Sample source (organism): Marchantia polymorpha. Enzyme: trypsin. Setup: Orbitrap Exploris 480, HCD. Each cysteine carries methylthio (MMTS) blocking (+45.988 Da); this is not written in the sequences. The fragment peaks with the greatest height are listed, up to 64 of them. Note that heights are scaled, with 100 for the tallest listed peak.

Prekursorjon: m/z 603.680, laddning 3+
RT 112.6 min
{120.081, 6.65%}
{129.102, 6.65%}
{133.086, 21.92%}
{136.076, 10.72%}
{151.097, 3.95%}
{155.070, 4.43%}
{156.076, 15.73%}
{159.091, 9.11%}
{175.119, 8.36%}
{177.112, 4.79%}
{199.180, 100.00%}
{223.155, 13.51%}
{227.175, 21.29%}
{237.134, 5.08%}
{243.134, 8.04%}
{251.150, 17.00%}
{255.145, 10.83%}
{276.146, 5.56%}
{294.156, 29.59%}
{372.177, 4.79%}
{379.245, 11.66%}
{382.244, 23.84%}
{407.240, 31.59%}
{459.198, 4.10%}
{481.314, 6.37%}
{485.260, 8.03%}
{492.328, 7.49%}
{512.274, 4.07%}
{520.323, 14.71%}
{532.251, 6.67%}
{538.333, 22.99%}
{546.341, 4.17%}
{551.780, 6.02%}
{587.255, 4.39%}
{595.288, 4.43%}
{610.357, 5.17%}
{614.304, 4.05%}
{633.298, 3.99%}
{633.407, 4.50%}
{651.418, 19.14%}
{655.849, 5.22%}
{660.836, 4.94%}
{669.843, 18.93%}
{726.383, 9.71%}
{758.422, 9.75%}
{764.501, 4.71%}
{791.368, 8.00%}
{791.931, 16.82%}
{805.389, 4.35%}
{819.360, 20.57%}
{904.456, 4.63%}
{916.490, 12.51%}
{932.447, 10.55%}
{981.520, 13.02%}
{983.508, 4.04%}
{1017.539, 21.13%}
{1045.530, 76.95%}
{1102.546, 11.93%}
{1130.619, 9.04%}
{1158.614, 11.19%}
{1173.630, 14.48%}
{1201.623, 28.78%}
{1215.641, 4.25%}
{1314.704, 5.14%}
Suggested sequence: LIYRPDTGEILGVHIL [99%]
Calculated monoisotopic mass: 1808.0196 Da
Explained intensity: 58%
Bonds covered: 9 of 15
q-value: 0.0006
Protein's organism: Marchantia polymorpha
Neutral mass: 1808.018 Da
Peptide ends: one end was not made by the enzyme
Fragment assignments:
m/z 136.076: imm Y
m/z 199.180: a2
m/z 223.155: int(HI-CO)
m/z 227.175: b2
m/z 237.134: int(VH)
m/z 243.134: int(EI)
m/z 251.150: int(HI)
m/z 294.156: int(GVH)
m/z 382.244: y3
m/z 407.240: int(LGVH)
m/z 481.314: y4
m/z 532.251: int(YRPD)
m/z 538.333: y5
m/z 546.341: b4
m/z 651.418: y6
m/z 758.422: b6
m/z 764.501: y7
m/z 791.931: y14^2+
m/z 916.490: b8
m/z 1017.539: a9
m/z 1045.530: b9
m/z 1130.619: a10
m/z 1158.614: b10